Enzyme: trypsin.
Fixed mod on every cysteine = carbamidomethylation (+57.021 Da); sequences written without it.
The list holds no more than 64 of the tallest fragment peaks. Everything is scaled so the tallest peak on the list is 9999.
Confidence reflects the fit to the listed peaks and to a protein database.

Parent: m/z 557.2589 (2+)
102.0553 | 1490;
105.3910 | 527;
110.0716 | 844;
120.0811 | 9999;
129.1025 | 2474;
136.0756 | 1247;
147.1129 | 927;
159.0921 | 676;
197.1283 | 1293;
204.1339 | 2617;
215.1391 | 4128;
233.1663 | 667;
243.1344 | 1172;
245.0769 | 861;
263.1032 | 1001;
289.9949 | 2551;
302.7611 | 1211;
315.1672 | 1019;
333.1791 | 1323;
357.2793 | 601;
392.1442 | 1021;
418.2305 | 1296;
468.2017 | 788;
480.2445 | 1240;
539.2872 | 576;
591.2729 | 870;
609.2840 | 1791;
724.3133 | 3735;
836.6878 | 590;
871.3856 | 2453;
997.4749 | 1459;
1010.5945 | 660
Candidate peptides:
1. ELFDEFEGK 99%
PTMs: none
Share of listed intensity explained: 72%
Cleavages seen: 7 of 8
Precursor neutral mass: 1112.503 Da
Stretches of unproven order: E1-L2
Ion assignments: {"102.0553": "a1", "120.0811": "Imm-F", "129.1025": "y1-H2O", "147.1129": "y1", "204.1339": "y2", "215.1391": "a2", "243.1344": "b2", "245.0769": "internal DE", "263.1032": "internal FD", "315.1672": "y3-H2O", "333.1791": "y3", "392.1442": "internal FDE", "480.2445": "y4", "591.2729": "y5-H2O", "609.2840": "y5", "724.3133": "y6", "871.3856": "y7"}